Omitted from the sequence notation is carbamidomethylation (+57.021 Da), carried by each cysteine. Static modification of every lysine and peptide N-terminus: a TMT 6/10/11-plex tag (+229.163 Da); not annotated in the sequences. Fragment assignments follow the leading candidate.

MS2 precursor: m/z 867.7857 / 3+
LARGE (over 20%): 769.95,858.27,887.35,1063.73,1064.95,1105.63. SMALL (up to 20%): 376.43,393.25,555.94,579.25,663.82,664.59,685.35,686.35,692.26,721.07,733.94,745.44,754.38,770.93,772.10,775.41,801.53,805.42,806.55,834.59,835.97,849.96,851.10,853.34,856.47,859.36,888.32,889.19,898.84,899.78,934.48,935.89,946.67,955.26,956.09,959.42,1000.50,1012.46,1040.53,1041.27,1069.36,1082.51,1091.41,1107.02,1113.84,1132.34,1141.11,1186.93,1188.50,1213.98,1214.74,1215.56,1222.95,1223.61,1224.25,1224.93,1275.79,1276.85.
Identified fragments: y(7) 805.42 | y(9) +EE 1063.73 | y(11) +PD 1275.79 | y(14) 2+ +LGR 801.53 | y(15) 2+ +L 858.27 | y(17) 2+ +SD 959.42 | b(1) +Y 393.25 | b(3) +YE 685.35 | b(5) +SD 887.35 | b(6) +L 1000.50 | b(7) +L 1113.84 | b(9) 2+ +GR 663.82 | b(11) 2+ +PD 769.95 | b(12) 2+ +E 834.59 | b(13) 2+ +E 898.84 | b(15) 2+ +LL 1012.46 | b(16) 2+ +G 1040.53 | b(17) 2+ +T 1091.41 | b(4)-H2O 754.38 | y(7) iso1 806.55 | b(5) iso1 888.32 | y(11) iso1 1276.85
Candidate: YYESDLLGRPDEELLGTVFR (almost certain, 99%)
Chemical formula: C115[13C]4H182N27[15N]O37; Calculated monoisotopic mass: 2600.3325 Da; Mass error: +1.1 ppm; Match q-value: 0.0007; Source protein: TBC1 domain family member 14 (PAPYR_9413, A0ABQ8U8H2); Species: Paratrimastix pyriformis; Order taken from the database: Y2-E3, S4-D5, G8-R9, P10-D11, V18-R20

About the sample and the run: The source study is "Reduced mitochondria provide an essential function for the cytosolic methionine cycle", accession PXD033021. The sample was prepared from Paratrimastix pyriformis. Sample details: material: cells; tmt channels: differential centrifugation subcellular fractions (LOPIT). Protein cleavage by trypsin. Tandem mass spectra were obtained on Orbitrap Fusion by means of CID fragmentation. Fragment masses are of low resolution, good to about 0.5 m/z.